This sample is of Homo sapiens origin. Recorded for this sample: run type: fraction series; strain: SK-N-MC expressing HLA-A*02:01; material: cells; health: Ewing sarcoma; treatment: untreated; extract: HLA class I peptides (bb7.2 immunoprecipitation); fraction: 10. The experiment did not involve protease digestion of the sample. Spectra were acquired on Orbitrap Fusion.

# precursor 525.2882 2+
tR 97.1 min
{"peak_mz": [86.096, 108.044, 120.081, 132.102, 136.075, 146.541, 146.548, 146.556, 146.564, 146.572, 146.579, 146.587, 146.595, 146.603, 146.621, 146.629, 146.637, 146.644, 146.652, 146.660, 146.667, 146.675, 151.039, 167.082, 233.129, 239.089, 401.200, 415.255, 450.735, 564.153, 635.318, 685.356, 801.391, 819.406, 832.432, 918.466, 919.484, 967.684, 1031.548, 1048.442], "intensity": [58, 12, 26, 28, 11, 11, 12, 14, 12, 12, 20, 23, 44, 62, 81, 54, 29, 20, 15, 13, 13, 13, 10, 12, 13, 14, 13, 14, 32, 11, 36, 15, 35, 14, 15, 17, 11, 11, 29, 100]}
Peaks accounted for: 132.102 [y1]; 415.255 [y4]; 635.318 [b5]; 819.406 [b7]; 918.466 [b8]; 801.391 [b7-H2O]; 86.096 [Imm-L/I]; 120.081 [Imm-F]; 136.075 [Imm-Y]
Hits: {"QVFPYPSVL": "90%"}
PTMs: none
Formula: C52H76N10O13
Theoretical neutral mass: 1048.5593 Da
Mass error: +2.4 ppm
Share of listed intensity explained: 24%
Cleavages seen: 3 of 8
Taxon: Homo sapiens
Observed mass: 1048.562 Da
Order not shown by the fragments: Q1-Y5, P6-S7